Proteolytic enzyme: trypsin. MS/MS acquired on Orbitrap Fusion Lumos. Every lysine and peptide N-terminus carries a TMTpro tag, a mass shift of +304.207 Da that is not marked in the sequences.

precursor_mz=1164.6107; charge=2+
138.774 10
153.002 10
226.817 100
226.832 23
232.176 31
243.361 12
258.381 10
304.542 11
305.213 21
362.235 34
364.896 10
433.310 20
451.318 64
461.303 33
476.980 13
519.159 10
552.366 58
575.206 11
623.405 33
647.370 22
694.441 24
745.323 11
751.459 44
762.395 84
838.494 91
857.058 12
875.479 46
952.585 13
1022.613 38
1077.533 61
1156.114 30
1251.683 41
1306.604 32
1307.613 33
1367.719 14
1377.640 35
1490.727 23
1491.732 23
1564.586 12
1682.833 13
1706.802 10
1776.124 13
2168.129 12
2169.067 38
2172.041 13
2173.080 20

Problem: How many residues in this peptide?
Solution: Residue count: 19.

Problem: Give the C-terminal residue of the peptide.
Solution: Lysine (K)

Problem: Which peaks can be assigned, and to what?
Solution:
451.318  y1 +K
552.366  y2 +T
623.405  y3 +A
694.441  y4 +A
751.459  y5 +G
838.494  y6 +S
1022.613  y8 +AI
1251.683  y11 +GGN[Deamidated]
362.235  b1 +G
461.303  b2 +V
647.370  b4 +GE
762.395  b5 +D
875.479  b6 +I
1077.533  b8 +SD
1306.604  b11 +GGN[Deamidated]
1377.640  b12 +A
1490.727  b13 +I
433.310  a2
305.213  whole tag
1307.613  b11 iso1
1491.732  b13 iso1

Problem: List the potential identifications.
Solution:
#1 GVGEDISDGGN[Deamidated]AISGAATK (98%)